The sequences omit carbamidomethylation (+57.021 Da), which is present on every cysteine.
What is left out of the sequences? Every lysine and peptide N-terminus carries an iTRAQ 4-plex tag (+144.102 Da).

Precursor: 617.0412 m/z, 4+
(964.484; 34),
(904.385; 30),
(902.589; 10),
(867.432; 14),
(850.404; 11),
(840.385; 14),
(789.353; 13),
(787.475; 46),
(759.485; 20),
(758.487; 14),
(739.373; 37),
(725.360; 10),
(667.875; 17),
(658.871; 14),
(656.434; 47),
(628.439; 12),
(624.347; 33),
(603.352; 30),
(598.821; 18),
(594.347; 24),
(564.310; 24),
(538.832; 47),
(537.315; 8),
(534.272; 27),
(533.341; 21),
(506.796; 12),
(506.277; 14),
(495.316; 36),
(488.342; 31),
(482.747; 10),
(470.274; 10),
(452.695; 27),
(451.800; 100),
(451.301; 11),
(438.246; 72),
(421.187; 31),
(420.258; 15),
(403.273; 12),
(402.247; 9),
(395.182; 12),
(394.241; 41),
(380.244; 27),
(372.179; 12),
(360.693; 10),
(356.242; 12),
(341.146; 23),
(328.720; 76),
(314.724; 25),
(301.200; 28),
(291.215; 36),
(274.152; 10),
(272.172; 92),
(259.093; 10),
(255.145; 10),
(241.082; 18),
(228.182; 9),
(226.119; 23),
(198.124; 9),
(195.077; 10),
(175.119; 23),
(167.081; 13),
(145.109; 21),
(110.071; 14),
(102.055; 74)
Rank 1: EM[+15.9949]LAS[+79.9663]DDEEESSPKIEK, confident
Modified residues: oxidation on M2 and phosphorylation on S5
Calculated mass: 2464.1294 Da
Precursor error: +2.6 ppm
Explained intensity: 38%
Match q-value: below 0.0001
Taxon: Mus musculus
Order not shown by the fragments: A4-E8
Peak labels: {"451.800": "y5++", "102.055": "imm(E)", "538.832": "y7++", "291.215": "y1+", "495.316": "y6++", "421.187": "b2+", "603.352": "y8++", "904.385": "b7-H3PO4+", "534.272": "b3+", "594.347": "y8-H2O++", "533.341": "y3+", "145.109": "whole tag", "667.875": "y9++", "420.258": "y2+", "506.277": "a3+", "658.871": "y9-H2O++", "789.353": "b6-H3PO4+", "403.273": "y4++", "902.589": "y5+", "274.152": "b1+", "470.274": "b3-CH4SO+", "402.247": "y2-H2O+"}

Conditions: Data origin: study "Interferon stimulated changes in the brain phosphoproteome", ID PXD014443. The analysed material came from Mus musculus. Urea/thiourea lysis, reduction/alkylation, trypsin digestion, 4-plex iTRAQ labelling, phosphopeptide enrichment into single, multi and non-phosphorylated pools, offline HILIC fractionation (10 fractions), DDA on Q Exactive Plus. Enzyme used for proteolysis: trypsin.